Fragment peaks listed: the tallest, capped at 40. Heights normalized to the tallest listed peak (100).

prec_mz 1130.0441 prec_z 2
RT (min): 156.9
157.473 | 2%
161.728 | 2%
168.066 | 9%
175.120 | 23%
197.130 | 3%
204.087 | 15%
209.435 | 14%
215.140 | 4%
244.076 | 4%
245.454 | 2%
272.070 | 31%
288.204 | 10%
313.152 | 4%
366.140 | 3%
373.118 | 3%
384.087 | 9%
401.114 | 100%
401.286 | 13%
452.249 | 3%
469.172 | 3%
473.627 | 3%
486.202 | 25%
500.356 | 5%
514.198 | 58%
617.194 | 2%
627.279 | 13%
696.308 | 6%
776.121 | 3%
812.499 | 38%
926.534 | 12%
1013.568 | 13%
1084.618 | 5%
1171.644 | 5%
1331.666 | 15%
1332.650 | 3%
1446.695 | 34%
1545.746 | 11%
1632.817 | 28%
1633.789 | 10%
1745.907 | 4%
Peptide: C[Carbamidomethyl]Q[Ammonia-loss]EILSVDC[Carbamidomethyl]SASNPSQVLLR
Est. probability: 0.75
Alternatives: anything else - 0.25
Interpreted peaks: y1+ at 175.120, a2+ at 244.076, b2+ at 272.070, y2+ at 288.204, internal PSQ at 313.152, a3+ at 373.118, b3-NH3+ at 384.087, b3+ at 401.114, y3+ at 401.286, a4+ at 486.202, y4+ at 500.356, b4+ at 514.198, b5+ at 627.279, b6-H2O+ at 696.308, y7+ at 812.499, y8+ at 926.534, y9+ at 1013.568, y10+ at 1084.618, y11+ at 1171.644, y12+ at 1331.666, y13+ at 1446.695, y14+ at 1545.746, y15+ at 1632.817, y16+ at 1745.907

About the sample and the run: Organism of origin: Felis catus. The sample: material: brain tissue; health: healthy. enzyme=trypsin. The peptide ions were fragmented by HCD; the mass spectrometer was Q Exactive HF.